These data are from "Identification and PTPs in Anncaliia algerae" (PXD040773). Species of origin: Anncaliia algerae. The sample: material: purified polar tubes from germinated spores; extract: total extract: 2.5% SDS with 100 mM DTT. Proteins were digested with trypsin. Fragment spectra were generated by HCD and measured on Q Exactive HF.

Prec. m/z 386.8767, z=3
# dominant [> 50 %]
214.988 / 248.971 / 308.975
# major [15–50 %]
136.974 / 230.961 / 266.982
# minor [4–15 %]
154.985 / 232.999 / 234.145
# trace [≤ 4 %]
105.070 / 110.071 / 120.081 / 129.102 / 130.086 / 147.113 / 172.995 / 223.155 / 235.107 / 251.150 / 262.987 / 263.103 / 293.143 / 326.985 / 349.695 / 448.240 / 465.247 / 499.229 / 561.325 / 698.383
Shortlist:
1. VDFVHIVDSK: 90%
Elemental formula: C53H83N13O16
Calculated monoisotopic mass: 1157.6081 Da
Mass error: +0.2 ppm
Share of listed intensity explained: 7%
Backbone bonds with an ion: 5 of 9
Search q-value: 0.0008
Species: Anncaliia algerae
Observed mass: 1157.608 Da
Residues whose order the peaks leave open: V1-V4, V7-D8
Interpreted peaks:
y1 147.113
y2 234.145
y4 448.240
y5 561.325
y6 698.383
y6 2+ 349.695
y1-H2O 129.102
y1-NH3 130.086
immonium H 110.071
immonium F 120.081